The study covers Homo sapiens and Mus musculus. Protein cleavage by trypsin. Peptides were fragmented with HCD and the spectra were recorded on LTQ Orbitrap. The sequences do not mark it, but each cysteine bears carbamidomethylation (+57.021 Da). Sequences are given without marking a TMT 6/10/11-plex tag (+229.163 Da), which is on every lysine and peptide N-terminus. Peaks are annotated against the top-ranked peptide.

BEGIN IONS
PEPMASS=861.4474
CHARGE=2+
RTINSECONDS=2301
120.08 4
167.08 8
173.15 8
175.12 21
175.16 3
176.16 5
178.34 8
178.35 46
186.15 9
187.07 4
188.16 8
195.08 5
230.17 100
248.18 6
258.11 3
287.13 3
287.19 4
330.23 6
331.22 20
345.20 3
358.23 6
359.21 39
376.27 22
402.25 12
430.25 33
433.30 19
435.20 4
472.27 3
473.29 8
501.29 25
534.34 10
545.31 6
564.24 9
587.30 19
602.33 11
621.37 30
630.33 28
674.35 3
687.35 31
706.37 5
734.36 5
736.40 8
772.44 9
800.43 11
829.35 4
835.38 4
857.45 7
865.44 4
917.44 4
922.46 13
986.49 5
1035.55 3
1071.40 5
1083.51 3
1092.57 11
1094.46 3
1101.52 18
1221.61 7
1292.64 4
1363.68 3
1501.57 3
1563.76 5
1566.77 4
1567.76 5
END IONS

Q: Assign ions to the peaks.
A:
- 376.27: y1
- 433.30: y2
- 534.34: y3
- 621.37: y4
- 736.40: y5
- 865.44: y6
- 922.46: y7
- 1035.55: y8
- 1092.57: y9
- 1221.61: y10
- 1292.64: y11
- 1363.68: y12
- 359.21: b1
- 430.25: b2
- 501.29: b3
- 630.33: b4
- 687.35: b5
- 800.43: b6
- 857.45: b7
- 986.49: b8
- 1101.52: b9
- 1083.51: b9-H2O
- 331.22: a1
- 402.25: a2
- 473.29: a3
- 602.33: a4
- 772.44: a6
- 187.07: internal EG
- 258.11: internal AEG
- 230.17: tag ion

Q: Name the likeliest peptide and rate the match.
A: EAAEGLGEDSTGK
ID confidence: 0.99
Other possibilities: -
Likely co-fragmented peptide: GANDFM(ox)CDEMER [z=2] - y1 175.12, b2 358.23, y3 435.20, b3 472.27, y4 564.24, b4 587.30, b5 734.36